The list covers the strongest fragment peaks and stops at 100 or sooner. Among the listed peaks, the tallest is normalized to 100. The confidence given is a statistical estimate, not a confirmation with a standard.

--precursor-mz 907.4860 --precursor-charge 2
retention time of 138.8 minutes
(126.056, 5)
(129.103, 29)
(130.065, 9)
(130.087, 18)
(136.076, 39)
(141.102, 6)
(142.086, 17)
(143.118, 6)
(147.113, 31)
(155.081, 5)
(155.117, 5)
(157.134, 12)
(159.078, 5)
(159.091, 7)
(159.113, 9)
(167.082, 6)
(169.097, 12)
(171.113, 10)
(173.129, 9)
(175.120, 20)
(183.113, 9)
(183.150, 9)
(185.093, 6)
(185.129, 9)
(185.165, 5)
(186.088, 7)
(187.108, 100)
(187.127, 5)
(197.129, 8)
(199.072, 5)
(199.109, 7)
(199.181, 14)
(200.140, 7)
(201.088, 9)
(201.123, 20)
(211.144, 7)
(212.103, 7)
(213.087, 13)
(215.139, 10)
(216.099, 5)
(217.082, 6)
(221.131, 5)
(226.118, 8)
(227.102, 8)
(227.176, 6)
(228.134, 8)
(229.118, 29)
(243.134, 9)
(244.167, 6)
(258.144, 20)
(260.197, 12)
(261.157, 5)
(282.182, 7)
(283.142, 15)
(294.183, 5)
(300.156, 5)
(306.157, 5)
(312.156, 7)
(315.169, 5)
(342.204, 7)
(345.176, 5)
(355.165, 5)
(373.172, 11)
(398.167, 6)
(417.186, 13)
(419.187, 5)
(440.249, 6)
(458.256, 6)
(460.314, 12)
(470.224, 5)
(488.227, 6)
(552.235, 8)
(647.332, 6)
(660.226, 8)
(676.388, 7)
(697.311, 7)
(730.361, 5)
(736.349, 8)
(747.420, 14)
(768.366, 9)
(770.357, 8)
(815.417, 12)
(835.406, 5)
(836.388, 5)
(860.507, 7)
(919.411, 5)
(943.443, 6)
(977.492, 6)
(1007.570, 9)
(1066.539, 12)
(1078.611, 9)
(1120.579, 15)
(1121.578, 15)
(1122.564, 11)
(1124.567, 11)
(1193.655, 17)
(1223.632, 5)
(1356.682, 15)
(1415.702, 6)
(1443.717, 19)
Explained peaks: 147.113 [y1+ +K], 260.197 [y2+ +I], 460.314 [y4+ +SL], 676.388 [y6+ +SE], 747.420 [y7+ +A], 860.507 [y8+ +I], 1007.570 [y9+ +F], 1078.611 [y10+ +A], 1193.655 [y11+ +D], 1356.682 [y12+ +Y], 1443.717 [y13+ +S], 815.417 [y14++ +K(cm)], 185.129 [b2+ +LA], 458.256 [b4+ +K(cm)S], 736.349 [b6+ +YD], 129.103 [y1-H2O+], 130.087 [y1-NH3+], 440.249 [b4-H2O+], 1120.579 [b10-H2O+], 157.134 [a2+], 345.176 [internal AK(cm)S], 136.076 [imm(Y)], 1121.578 [b10-H2O+ isotope]
Best candidate: LAK(cm)SYDAFIASESLIK - medium
Measured neutral mass: 1812.957 Da

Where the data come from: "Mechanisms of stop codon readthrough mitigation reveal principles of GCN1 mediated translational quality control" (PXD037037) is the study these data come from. Species in the dataset: Caenorhabditis elegans and Homo sapiens. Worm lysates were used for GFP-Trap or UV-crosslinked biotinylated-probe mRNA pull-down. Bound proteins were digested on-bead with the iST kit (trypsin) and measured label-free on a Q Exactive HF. Enzyme used for proteolysis: trypsin. Run on Q Exactive HF, fragmented with HCD.